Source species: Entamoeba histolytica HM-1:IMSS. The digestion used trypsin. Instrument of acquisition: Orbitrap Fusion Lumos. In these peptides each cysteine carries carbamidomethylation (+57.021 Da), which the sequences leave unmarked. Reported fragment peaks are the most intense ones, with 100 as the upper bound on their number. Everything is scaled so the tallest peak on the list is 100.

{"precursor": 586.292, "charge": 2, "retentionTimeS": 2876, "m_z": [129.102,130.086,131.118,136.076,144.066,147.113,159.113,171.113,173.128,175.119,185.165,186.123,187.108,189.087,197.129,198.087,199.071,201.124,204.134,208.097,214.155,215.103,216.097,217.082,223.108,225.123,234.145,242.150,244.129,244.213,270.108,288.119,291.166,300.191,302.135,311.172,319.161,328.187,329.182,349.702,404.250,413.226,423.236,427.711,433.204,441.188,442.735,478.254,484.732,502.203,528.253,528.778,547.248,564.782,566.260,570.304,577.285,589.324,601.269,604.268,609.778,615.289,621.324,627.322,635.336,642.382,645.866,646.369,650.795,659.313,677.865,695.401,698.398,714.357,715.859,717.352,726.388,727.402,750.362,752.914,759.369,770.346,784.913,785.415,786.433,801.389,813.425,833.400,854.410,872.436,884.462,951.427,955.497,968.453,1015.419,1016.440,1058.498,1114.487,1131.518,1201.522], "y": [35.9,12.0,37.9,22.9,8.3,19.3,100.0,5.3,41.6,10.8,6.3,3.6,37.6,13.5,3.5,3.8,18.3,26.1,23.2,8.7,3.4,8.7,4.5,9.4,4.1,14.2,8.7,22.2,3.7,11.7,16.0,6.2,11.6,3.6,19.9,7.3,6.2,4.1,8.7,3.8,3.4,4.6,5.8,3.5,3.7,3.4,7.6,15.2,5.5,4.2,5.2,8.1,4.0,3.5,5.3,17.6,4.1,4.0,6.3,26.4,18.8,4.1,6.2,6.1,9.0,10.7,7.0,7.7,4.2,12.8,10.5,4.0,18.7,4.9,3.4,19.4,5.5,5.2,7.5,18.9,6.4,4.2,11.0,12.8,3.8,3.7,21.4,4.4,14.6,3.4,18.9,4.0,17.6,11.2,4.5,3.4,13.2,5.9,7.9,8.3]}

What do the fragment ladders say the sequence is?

The precursor sits at m/z 586.292 with charge 2+, so the neutral mass is 1170.569 Da.

The y-ion series, read from the C-terminus, with a start of 19.018 (water plus a proton):
y1 175.119: +156.101 = R
y3 423.236: +248.117 = a gap that fits F + T (order open)
y4 570.304: +147.068 = F
y5 698.398: +128.094 = K
y6 813.425: +115.027 = D
y7 884.462: +71.037 = A
y8 955.497: +71.035 = A
Last y ion to MH+: 216.08 = a gap that fits D + T, or E + S (order open)

b series, read from the N-terminus, beginning at a proton (1.007):
b2 217.082: +216.075 = a gap that fits D + T, or E + S (order open)
b3 288.119: +71.037 = A

From these steps alone: <216.075>AADKF<248.117>R.

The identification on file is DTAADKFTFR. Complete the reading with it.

216.075 = DT (calculated 216.075)
248.117 = TF (calculated 248.116)
Peptide mass: 1170.567 Da (calculated).

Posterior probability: 0.99
Peaks accounted for: y1 (175.119), a2 (189.087), b2-H2O (199.071), b2 (217.082), b3-H2O (270.108), b3 (288.119), y5++ (349.702), y3 (423.236), y7++ (442.735), y8++ (478.254), y9++ (528.778), y4 (570.304), parent-H2O++ (577.285), y5 (698.398), y6 (813.425), y7 (884.462), y8 (955.497)
Probable second peptide in the scan: LQSIVSYNHLGNNDGK/3 at m/z 586.96, with y1 (147.113), y2 (204.134), b2 (242.150), y3 (319.161), b3 (329.182), y4 (433.204), y5 (547.248), y6 (604.268), y7 (717.352), y8 (854.410), y9 (968.453), y10 (1131.518)